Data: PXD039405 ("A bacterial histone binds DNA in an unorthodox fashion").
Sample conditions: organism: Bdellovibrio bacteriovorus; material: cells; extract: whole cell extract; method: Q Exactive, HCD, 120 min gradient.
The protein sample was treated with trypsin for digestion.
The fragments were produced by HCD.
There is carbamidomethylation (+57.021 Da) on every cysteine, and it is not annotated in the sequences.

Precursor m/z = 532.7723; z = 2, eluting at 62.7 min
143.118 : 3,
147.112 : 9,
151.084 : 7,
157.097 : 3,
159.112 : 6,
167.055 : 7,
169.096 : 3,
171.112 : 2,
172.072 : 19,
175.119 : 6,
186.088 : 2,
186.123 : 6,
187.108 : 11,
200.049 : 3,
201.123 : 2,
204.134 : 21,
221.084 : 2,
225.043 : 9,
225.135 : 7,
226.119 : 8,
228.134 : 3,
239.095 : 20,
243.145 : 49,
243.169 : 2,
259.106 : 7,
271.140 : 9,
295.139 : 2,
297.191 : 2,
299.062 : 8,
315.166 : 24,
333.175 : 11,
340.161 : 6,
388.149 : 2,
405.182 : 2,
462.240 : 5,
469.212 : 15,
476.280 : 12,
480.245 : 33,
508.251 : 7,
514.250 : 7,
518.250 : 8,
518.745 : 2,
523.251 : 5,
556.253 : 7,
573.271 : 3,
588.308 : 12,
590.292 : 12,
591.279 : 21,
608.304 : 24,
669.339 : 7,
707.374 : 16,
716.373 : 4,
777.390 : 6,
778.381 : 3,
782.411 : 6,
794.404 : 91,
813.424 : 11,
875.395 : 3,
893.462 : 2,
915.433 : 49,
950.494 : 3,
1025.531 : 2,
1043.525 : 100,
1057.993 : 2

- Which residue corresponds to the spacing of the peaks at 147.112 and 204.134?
  Observed difference: 57.022. Matching residue: glycine (G). Residue mass: 57.021.

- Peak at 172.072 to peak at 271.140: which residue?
  Gap 99.068: valine (V), residue mass 99.068.

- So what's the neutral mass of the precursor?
  Subtract 1.00728 from the m/z and multiply the result by 2: 1063.530 Da.

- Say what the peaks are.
  y1	147.112
y2	204.134
y3	333.175
y4	480.245
y5	608.304
y6	707.374
y7	794.404
y9	950.494
b3	172.072
b4	271.140
y2-H2O	186.123
y2-NH3	187.108
y3-H2O	315.166
y5-H2O	590.292
y5-NH3	591.279
b5-H2O	340.161
a4	243.145
GV internal	157.097
VQ internal	228.134

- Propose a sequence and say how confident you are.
  GGGVSVQFEGK
Conf.: very strong

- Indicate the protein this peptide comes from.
  Transcription elongation factor GreA/GreB C-terminal domain-containing protein (Bd3631, Q6MHB9, Bdellovibrio bacteriovorus), residues 108 to 118.

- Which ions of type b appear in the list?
  b3 and b4.

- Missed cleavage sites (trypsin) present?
  Zero.